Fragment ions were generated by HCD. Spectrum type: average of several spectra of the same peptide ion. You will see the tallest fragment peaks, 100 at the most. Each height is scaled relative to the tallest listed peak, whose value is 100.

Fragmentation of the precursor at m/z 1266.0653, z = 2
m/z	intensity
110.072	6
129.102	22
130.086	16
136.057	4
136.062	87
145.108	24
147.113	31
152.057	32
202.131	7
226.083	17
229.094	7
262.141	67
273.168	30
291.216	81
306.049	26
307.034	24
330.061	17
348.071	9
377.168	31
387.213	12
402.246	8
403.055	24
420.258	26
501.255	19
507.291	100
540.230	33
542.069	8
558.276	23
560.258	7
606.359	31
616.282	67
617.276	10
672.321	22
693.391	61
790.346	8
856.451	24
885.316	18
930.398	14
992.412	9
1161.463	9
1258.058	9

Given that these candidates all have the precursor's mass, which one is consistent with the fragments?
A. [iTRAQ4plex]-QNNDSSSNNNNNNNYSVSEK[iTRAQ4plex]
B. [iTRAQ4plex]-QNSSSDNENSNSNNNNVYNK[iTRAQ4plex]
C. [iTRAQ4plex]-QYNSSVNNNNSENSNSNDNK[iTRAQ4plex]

Answer: A
Counting the matched b and y ions gives 11 for A, 3 for B and 2 for C.

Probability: 99%
Fragment assignments:
145.108: intact tag
229.094: int(NN)
273.168: b1
291.216: y1
387.213: b2
402.246: y2-18
420.258: y2
501.255: b3
507.291: y3
606.359: y4
616.282: b4
617.276: b4 M+1
693.391: y5
790.346: b6
856.451: y6